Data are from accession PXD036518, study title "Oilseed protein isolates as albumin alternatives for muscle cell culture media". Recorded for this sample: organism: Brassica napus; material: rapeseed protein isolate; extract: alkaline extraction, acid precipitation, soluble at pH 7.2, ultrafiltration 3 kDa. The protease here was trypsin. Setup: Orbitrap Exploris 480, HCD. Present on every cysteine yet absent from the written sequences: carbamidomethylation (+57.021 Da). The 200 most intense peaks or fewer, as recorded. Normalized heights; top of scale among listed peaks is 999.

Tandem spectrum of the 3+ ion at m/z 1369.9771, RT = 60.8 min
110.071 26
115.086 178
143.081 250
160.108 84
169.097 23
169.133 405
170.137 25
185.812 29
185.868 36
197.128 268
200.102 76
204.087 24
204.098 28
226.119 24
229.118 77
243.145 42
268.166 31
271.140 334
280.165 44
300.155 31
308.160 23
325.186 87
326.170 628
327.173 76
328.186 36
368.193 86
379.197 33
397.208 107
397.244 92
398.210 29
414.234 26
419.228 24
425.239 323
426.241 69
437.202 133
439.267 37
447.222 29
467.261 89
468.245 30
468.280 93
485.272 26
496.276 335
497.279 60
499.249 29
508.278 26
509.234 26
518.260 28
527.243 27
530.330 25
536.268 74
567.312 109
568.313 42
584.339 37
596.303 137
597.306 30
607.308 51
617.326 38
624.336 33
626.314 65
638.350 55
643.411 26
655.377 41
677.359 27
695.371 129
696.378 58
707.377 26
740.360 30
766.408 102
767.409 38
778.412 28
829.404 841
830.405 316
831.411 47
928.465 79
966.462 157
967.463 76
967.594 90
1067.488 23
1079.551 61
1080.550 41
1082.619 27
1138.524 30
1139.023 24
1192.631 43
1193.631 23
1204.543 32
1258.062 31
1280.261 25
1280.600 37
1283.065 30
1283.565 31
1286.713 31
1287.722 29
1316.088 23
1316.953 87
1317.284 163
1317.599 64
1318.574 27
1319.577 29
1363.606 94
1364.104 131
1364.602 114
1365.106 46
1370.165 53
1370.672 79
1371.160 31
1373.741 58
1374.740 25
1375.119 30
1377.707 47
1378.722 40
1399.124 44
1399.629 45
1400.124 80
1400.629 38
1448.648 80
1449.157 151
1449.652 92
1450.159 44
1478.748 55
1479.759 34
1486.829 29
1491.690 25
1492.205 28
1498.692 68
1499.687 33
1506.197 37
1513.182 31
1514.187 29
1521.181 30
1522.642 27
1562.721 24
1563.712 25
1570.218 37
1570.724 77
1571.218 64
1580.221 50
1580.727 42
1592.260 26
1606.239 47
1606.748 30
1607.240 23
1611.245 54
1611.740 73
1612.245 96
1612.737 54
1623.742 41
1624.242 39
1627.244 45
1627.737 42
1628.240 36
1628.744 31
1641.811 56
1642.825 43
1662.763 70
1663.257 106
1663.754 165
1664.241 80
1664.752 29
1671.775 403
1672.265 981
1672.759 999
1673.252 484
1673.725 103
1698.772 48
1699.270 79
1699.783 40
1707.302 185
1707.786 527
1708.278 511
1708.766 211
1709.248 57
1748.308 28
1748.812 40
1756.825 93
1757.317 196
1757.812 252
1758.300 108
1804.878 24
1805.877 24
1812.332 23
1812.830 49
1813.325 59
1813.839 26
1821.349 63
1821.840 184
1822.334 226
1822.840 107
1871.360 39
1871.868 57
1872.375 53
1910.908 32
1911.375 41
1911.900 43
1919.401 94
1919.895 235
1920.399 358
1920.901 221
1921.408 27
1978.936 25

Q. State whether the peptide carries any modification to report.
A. Yes, it carries deamidation on N31.

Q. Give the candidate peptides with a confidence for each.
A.
1) AAQPVEVAPSYVFLACEHCSSYYTGQILHPN[Deamidated]GGSIVNA | fairly high, 95%

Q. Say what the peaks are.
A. 110.071 is imm(H), 115.086 is a2, 143.081 is b2, 204.098 is y2, 243.145 is a3, 268.166 is internal-VAP, 271.140 is b3, 300.155 is internal-EVA, 308.160 is internal-PVE-H2O, 325.186 is internal-QPV, 326.170 is internal-PVE, 327.173 is internal-PVE M+1, 328.186 is internal-VEV, 368.193 is b4, 397.208 is internal-EVAP, 398.210 is internal-EVAP M+1, 414.234 is internal-SIVN, 425.239 is internal-PVEV, 426.241 is internal-PVEV M+1, 439.267 is a5, 447.222 is internal-PSYV, 467.261 is b5, 485.272 is y5-H2O, 496.276 is internal-PVEVA, 497.279 is internal-PVEVA M+1, 527.243 is internal-PN[Deamidated]GGSI, 596.303 is b6, 597.306 is b6 M+1, 617.326 is y7, 677.359 is b7-H2O, 695.371 is b7, 696.378 is b7 M+1, 707.377 is internal-PSYVFL, 766.408 is b8, 767.409 is b8 M+1, 829.404 is y9, 830.405 is y9 M+1, 831.411 is y9 M+2, 966.462 is y10, 967.463 is y10 M+1, 1079.551 is y11, 1080.550 is y11 M+1, 1138.524 is y21++, 1139.023 is y21++ M+1, 1192.631 is y12, 1193.631 is y12 M+1, 1283.065 is y23++, 1283.565 is y23++ M+1, 1318.574 is y24++, 1375.119 is y25++, 1377.707 is y14, 1378.722 is y14 M+1, 1448.648 is y26++, 1449.157 is y26++ M+1, 1449.652 is y26++ M+2, 1450.159 is y26++ M+3, 1478.748 is y15, 1479.759 is y15 M+1, 1506.197 is b27-H2O++, 1562.721 is b28-H2O++, 1570.724 is y28-H2O++, 1571.218 is y28-H2O++ M+1, 1641.811 is y16, 1642.825 is y16 M+1, 1662.763 is y30-H2O++, 1663.257 is y30-H2O++ M+1, 1663.754 is y30-H2O++ M+2, 1671.775 is y30++, 1672.265 is y30++ M+1, 1672.759 is y30++ M+2, 1673.252 is y30++ M+3, 1698.772 is y31-NH3++, 1699.270 is y31-NH3++ M+1, 1699.783 is y31-NH3++ M+2, 1748.308 is y32-NH3++, 1748.812 is y32-NH3++ M+1, 1756.825 is y32++, 1757.317 is y32++ M+1, 1757.812 is y32++ M+2, 1758.300 is y32++ M+3, 1804.878 is y17, 1805.877 is y17 M+1, 1812.332 is y33-H2O++, 1812.830 is y33-H2O++ M+1, 1813.325 is y33-H2O++ M+2, 1813.839 is y33-H2O++ M+3, 1821.349 is y33++, 1821.840 is y33++ M+1, 1822.334 is y33++ M+2, 1822.840 is y33++ M+3, 1919.401 is y35++, 1919.895 is y35++ M+1, 1920.399 is y35++ M+2, 1920.901 is y35++ M+3, 1978.936 is y19

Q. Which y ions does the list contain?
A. y2, y7, y9, y10, y11, y12, y14, y15, y16, y17, y19, y21, y23, y24, y25, y26, y30, y32, y33 and y35.

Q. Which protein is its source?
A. 3-oxoacyl-[acyl-carrier-protein] reductase (HID58_020109, A0ABQ8DEQ3, Brassica napus), residues 252 to 289; it is shared, with other genes numbering 1.